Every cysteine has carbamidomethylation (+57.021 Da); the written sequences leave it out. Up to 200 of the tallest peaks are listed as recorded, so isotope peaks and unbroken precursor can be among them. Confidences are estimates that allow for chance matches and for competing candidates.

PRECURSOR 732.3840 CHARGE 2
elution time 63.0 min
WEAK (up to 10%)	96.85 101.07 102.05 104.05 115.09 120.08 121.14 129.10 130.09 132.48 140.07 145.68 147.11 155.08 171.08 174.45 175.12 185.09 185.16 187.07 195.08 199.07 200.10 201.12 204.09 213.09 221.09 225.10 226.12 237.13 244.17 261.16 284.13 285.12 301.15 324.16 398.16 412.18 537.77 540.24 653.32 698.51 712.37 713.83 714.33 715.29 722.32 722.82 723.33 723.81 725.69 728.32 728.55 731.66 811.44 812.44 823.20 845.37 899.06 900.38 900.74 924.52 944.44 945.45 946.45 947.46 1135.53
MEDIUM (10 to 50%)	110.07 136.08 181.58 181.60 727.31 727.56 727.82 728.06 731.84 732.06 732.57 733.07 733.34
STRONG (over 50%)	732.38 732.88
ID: (-17.03)-QTAQQIVSHVQNK
Match confidence: firm
Mods: cyclisation to pyroglutamate on the N-terminus
Formula: C62H102N20O21
Theoretical neutral mass: 1462.7528 Da
Mass error: +0.4 ppm
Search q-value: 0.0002
Ion assignments: imm(H) at 110.07 | y1-H2O at 129.10 | y6 at 712.37 | y7 at 811.44 | b5 at 540.24 | y1-NH3 at 130.09 | internal TAQ at 301.15 | y1 at 147.11 | y8 at 924.52 | b6 at 653.32 | b2 at 213.09 | internal VSH at 324.16 | b4 at 412.18 | b3 at 284.13 | a2 at 185.09 | y2 at 261.16 | imm(Q) at 101.07 | b2-H2O at 195.08

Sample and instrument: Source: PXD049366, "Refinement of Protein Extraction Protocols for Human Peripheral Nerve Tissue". The sample was sourced from Homo sapiens. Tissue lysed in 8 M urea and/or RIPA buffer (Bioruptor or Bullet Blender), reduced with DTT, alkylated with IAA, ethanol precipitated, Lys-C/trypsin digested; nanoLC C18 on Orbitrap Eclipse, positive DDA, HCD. Conditions of this sample: material: sural nerve tissue, fresh frozen; extract: RIPA buffer then 8 M urea, Bullet Blender; dose: 4700 µg tissue. Proteolytic enzyme: trypsin. Note that the data were acquired on Orbitrap Eclipse with HCD fragmentation.